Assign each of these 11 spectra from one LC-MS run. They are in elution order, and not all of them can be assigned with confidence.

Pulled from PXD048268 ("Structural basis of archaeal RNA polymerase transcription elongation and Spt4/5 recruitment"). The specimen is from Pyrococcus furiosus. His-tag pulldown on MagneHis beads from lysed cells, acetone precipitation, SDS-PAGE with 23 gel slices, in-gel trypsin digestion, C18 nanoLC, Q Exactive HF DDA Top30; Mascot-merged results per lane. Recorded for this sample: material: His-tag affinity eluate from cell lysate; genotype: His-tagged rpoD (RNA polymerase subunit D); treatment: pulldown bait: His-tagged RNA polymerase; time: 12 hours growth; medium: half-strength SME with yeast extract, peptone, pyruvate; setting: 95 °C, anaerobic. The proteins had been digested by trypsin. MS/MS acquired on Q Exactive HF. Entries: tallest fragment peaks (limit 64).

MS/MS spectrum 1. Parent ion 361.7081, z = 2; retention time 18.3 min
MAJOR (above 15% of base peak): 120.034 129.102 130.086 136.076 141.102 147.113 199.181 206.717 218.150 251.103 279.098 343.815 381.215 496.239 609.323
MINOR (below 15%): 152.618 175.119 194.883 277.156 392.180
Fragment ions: nothing assigned
Suggested sequence: unidentified

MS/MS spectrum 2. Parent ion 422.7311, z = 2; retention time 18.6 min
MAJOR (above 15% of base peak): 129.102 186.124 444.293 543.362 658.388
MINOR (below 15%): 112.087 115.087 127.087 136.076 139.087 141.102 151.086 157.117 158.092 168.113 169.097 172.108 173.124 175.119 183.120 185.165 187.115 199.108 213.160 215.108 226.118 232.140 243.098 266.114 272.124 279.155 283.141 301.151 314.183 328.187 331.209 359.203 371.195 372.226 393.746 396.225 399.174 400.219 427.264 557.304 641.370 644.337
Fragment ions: nothing assigned
Suggested sequence: no peptide assigned

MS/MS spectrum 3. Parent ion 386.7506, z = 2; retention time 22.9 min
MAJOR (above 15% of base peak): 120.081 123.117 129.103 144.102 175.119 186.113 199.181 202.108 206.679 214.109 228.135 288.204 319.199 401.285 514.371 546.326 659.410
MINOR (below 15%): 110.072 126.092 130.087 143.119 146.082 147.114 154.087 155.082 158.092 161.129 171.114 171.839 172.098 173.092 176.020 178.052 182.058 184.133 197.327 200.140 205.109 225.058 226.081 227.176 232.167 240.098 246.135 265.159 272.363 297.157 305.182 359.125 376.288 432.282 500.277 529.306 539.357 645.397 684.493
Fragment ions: 147.11 y1; 319.20 y3; 546.33 y5; 659.41 y6; 227.18 b2; 129.10 y1-18; 130.09 y1-17; 199.18 a2
Suggested sequence: LLINATK (possible, 45%)

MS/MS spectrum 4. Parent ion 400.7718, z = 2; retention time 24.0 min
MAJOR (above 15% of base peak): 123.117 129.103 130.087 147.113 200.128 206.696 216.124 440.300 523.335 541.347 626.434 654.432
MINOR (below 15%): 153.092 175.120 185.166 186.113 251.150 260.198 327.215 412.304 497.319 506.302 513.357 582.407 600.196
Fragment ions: nothing assigned
Suggested sequence: none found

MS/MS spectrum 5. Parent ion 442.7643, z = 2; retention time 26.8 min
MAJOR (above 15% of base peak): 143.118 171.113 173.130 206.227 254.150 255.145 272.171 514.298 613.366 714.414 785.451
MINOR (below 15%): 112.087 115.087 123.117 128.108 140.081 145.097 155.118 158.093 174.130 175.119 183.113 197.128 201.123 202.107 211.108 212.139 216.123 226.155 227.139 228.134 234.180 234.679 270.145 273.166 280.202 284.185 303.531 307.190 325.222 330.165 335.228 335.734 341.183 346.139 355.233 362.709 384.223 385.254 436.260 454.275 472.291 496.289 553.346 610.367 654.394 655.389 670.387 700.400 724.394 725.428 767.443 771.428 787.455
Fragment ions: nothing assigned
Suggested sequence: no peptide assigned

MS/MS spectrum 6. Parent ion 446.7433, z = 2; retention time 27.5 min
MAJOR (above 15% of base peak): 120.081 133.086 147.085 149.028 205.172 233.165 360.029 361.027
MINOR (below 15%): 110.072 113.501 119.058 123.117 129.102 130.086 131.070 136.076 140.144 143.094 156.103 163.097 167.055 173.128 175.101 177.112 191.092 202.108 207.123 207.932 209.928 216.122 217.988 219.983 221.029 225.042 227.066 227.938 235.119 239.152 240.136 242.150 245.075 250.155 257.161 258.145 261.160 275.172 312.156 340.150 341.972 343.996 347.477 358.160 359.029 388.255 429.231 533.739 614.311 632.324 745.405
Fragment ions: 275.17 y3; 388.26 y4; 358.16 b3; 129.10 y1-18; 130.09 y1-17; 257.16 y3-18; 258.15 y3-17; 340.15 b3-18; 242.15 int LAG; 120.08 imm(F)
Suggested sequence: EVEFLAGK (unlikely, 35%)

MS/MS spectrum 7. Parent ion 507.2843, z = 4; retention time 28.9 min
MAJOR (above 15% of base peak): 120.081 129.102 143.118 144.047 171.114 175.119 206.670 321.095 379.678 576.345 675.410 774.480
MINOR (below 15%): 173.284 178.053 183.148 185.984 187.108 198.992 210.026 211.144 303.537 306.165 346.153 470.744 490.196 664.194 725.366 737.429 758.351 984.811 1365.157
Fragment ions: 175.12 y1; 576.35 y5; 675.41 y6; 774.48 y7; 171.11 b2; 143.12 a2; 758.35 int PIREDM[+15.9949]
Suggested sequence: GLNPIREDM[+15.9949]PLVVTTAKR (probable, 90%)
Intensity explained: 39% | Cleavages seen: 5 of 17 | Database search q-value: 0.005 | Stretches of unproven order: G1-L2, N3-L11, T14-K17

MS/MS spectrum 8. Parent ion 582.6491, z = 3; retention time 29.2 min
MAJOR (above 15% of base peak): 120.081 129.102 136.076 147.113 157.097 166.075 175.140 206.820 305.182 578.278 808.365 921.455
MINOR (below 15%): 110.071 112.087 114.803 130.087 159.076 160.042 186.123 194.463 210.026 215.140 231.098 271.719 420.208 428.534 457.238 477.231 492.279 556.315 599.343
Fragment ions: nothing assigned
Suggested sequence: unidentified

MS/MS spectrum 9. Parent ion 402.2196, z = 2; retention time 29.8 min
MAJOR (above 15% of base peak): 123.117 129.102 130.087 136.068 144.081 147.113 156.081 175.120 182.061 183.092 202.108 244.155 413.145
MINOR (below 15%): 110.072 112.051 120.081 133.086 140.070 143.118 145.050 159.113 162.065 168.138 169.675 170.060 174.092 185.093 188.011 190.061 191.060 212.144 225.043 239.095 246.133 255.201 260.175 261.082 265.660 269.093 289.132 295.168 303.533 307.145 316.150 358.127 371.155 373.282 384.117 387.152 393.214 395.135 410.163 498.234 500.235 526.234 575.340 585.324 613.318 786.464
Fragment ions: nothing assigned
Suggested sequence: unknown

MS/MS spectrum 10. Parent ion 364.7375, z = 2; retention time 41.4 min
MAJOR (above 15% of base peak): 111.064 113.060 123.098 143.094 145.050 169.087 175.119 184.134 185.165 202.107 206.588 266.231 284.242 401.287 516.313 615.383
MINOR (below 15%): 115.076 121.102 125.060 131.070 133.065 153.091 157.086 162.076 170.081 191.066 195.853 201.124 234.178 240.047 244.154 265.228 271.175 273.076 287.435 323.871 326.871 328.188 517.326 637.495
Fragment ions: nothing assigned
Suggested sequence: not identified

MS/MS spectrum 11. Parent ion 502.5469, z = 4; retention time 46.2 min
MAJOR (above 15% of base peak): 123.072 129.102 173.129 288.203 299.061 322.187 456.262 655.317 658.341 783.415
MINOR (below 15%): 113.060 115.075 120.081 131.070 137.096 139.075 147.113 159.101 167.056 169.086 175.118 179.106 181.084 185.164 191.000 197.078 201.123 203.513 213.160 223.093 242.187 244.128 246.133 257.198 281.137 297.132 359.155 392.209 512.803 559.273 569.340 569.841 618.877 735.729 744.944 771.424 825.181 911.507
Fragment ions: nothing assigned
Suggested sequence: none found